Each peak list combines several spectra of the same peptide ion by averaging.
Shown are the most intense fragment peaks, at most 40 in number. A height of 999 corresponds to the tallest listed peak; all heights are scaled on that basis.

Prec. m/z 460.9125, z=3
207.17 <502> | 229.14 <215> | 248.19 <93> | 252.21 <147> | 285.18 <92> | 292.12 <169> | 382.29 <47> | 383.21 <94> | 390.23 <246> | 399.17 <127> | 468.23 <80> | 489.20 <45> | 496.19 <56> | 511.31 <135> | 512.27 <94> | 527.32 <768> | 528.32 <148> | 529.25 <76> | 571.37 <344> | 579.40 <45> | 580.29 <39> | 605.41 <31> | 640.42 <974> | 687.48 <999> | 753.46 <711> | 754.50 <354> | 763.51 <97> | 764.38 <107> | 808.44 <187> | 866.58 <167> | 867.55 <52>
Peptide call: VEN(deam)GNIILHTNR
Chance of being right: 75%
Also possible: VENGN(deam)IILHTNR [20%]
The site of the modification is ambiguous.
Protein: Thioredoxin reductase (trxB, P0A9P4) | Location: 195-206
What each peak is for the first candidate: y5+ at 640.42, y4+ at 527.32, y6+ at 753.46, y6+ isotope at 754.50, y3+ at 390.23, b2+ at 229.14, y7+ at 866.58, y4+ isotope at 528.32, y6+++ at 252.21, b4-H2O+ at 383.21, b9++ at 496.19, y7+ isotope at 867.55

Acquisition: Material from Escherichia coli was analysed. Fragmentation by HCD. Fragment masses are of low resolution, good to about 0.5 m/z.